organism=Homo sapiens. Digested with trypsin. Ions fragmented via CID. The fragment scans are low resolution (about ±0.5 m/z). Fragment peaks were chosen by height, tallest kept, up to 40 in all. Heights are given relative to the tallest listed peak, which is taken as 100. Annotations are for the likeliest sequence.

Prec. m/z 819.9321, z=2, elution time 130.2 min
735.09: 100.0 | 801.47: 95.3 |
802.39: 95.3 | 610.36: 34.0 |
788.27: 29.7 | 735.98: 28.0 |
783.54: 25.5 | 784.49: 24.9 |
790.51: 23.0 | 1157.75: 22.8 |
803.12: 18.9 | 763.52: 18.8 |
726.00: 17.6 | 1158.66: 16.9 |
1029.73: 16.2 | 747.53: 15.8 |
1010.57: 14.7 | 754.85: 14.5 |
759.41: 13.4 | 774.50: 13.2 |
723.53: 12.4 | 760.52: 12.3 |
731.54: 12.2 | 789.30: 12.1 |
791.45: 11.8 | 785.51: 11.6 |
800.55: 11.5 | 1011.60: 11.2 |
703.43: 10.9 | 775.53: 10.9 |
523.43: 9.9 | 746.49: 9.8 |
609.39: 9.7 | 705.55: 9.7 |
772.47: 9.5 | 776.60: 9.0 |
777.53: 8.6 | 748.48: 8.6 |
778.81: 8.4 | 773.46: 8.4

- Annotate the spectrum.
  735.09 is y12²⁺ | 610.36 is y5 | 1157.75 is y9 | 763.52 is y13²⁺ | 1158.66 is y9 M+1 | 1029.73 is b9 | 1010.57 is y8 | 723.53 is y6 | 523.43 is y4 | 705.55 is y6-H2O

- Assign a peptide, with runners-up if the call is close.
  LGPTLM[Oxidation]C[Propionamide]LLSTQFK, probability 0.90